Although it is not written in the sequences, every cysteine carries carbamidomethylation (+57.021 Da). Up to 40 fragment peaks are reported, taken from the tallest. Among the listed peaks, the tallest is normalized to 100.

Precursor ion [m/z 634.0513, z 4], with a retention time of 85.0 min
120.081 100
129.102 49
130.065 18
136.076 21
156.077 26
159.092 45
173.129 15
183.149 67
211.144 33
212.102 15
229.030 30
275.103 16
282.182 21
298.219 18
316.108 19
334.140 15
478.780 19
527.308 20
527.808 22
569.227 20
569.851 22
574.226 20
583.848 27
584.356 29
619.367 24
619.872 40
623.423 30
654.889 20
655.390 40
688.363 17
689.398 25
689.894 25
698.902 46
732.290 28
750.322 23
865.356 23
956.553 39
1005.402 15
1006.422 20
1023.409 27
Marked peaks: Imm-F (120.081) | y1 (156.077) | y14-NH3++ (865.356) | Imm-Y (136.076) | y2 (316.108) | b6 (688.363)
Matches: {"KSDPFLVFYRSNEDGTFTICH": "60%"}

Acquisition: In terms of species, the sample is from Homo sapiens. Recorded for this sample: material: frontal cortex; clinical group: Alzheimer's disease. Digestion enzyme: Lys-N. Mass spectrometer Orbitrap Eclipse, fragmentation HCD.